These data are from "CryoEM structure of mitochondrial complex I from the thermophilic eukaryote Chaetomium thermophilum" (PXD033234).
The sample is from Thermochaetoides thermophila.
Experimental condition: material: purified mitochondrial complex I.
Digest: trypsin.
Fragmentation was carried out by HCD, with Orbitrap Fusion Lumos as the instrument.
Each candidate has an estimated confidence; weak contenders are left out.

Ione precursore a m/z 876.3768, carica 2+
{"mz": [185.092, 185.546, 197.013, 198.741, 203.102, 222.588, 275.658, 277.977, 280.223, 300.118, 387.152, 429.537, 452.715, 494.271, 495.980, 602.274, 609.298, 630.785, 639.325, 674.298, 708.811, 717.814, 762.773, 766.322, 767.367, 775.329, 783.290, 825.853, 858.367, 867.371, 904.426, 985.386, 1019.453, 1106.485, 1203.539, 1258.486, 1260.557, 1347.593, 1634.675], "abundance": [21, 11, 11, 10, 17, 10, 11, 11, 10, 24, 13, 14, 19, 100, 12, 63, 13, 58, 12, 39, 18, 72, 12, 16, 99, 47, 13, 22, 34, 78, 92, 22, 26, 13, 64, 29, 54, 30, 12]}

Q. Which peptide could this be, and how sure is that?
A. TTDSSGPSDHGTDGYVR - 0.99

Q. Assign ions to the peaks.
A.
- b2-H2O+, 185.092
- b2+, 203.102
- b3-H2O+, 300.118
- b4-H2O+, 387.152
- y8++, 452.715
- y4+, 494.271
- y11++, 602.274
- y5+, 609.298
- y12++, 630.785
- y13++, 674.298
- y14-H2O++, 708.811
- y14++, 717.814
- y15-H2O++, 766.322
- y7+, 767.367
- y15++, 775.329
- y16++, 825.853
- prec-H2O++, 867.371
- y8+, 904.426
- b10+, 985.386
- y9+, 1019.453
- y10+, 1106.485
- y11+, 1203.539
- b13+, 1258.486
- y12+, 1260.557
- y13+, 1347.593

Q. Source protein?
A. Modin (CTHT_0021150, G0S8B5, Chaetomium thermophilum), residues 670 to 686.